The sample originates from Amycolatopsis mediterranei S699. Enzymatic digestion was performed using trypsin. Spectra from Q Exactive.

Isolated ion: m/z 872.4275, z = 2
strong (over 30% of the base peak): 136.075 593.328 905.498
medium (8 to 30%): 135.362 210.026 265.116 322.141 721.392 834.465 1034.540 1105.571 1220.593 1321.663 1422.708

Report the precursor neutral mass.
Subtract 1.00728 from the m/z and multiply the result by 2: 1742.840 Da.

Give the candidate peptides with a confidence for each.
TGYTTDAEALQGLFEK, 99%

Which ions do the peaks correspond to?
136.075 → imm. Y
265.116 → internal-YT
322.141 → b3
593.328 → y5
721.392 → y6
834.465 → y7
905.498 → y8
1034.540 → y9
1105.571 → y10
1220.593 → y11
1321.663 → y12
1422.708 → y13

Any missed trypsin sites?
No.